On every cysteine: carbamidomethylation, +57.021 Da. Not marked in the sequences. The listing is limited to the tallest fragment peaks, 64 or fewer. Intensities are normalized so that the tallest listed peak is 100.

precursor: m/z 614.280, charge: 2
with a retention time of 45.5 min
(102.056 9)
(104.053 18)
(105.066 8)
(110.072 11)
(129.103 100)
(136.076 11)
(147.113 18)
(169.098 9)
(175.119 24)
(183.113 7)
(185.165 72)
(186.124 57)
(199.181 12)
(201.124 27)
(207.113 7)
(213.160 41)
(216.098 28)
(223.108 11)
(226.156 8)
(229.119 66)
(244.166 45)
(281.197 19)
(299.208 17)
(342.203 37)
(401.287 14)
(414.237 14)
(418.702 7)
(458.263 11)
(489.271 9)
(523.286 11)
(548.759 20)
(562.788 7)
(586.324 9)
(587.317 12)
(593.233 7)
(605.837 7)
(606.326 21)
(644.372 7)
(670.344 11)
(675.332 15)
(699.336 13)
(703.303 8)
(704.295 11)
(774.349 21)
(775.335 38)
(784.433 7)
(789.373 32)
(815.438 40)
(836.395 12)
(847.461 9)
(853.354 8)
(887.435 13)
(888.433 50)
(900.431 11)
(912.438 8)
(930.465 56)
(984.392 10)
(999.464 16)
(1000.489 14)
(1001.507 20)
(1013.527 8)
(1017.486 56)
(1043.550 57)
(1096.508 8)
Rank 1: MPYHYYEPK [0.90]
Modified residues: none; Intensity explained: 23%; Backbone bonds with an ion: 6 of 8; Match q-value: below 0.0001; Taxon: Mus musculus; Measured neutral mass: 1226.545 Da
Matched peaks:
(102.056 9) immonium E
(104.053 18) immonium M
(105.066 8) ?
(110.072 11) immonium H
(129.103 100) y1-H2O
(136.076 11) immonium Y
(147.113 18) y1
(169.098 9) ?
(175.119 24) ?
(183.113 7) ?
(185.165 72) ?
(186.124 57) ?
(199.181 12) ?
(201.124 27) ?
(207.113 7) ?
(213.160 41) ?
(216.098 28) ?
(223.108 11) ?
(226.156 8) y2-H2O
(229.119 66) ?
(244.166 45) y2
(281.197 19) ?
(299.208 17) ?
(342.203 37) ?
(401.287 14) ?
(414.237 14) ?
(418.702 7) y6++
(458.263 11) ?
(489.271 9) ?
(523.286 11) ?
(548.759 20) y8++
(562.788 7) ?
(586.324 9) ?
(587.317 12) ?
(593.233 7) ?
(605.837 7) ?
(606.326 21) ?
(644.372 7) ?
(670.344 11) ?
(675.332 15) ?
(699.336 13) y5
(703.303 8) ?
(704.295 11) ?
(774.349 21) ?
(775.335 38) ?
(784.433 7) ?
(789.373 32) ?
(815.438 40) ?
(836.395 12) y6
(847.461 9) ?
(853.354 8) ?
(887.435 13) ?
(888.433 50) ?
(900.431 11) ?
(912.438 8) ?
(930.465 56) ?
(984.392 10) b7
(999.464 16) y7
(1000.489 14) ?
(1001.507 20) ?
(1013.527 8) ?
(1017.486 56) ?
(1043.550 57) ?
(1096.508 8) y8
Probably co-isolated: GKLDGNQDLIR, charge 2, m/z 614.84; its peaks: 175.12 -> y1, 186.12 -> b2, 299.21 -> b3, 401.29 -> y3, 414.24 -> b4, 644.37 -> y5, 815.44 -> y7, 930.47 -> y8, 1043.55 -> y9

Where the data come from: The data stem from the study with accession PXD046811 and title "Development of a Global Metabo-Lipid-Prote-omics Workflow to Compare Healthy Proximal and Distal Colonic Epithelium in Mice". This sample is of Mus musculus origin. The sample: genotype: wild type; health: healthy. The proteins were cleaved with trypsin. Run on Q Exactive HF-X, fragmented with HCD.